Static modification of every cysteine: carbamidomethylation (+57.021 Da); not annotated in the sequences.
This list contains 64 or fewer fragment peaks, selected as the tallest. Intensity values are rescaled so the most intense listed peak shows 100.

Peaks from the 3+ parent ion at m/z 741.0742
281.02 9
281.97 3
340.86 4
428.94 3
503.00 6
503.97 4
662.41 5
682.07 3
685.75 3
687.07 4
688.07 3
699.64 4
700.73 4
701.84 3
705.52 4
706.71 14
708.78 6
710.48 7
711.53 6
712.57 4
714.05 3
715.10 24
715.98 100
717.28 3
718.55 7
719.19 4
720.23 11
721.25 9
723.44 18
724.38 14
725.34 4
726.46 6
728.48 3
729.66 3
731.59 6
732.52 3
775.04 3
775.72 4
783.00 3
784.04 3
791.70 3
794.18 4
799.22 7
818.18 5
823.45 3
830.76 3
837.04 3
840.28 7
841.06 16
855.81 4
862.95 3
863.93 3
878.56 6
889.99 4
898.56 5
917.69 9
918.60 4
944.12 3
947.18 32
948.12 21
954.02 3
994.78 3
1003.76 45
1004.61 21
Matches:
1. SKINVNEIFYDLVRQINR - 90%
Modified residues: none | Theoretical neutral mass: 2220.2015 Da | Precursor error: -0.3 ppm | Intensity explained: 15% | Bond coverage: 3 of 17 | Measured neutral mass: 2220.201 Da
Fragment annotation: 889.99 (y14(2+)), 947.18 (y15(2+)), 1003.76 (y16(2+))

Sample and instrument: Enzyme: trypsin. How were the ions fragmented? By CID. Low-resolution MS/MS; allow 0.5 m/z on fragment masses.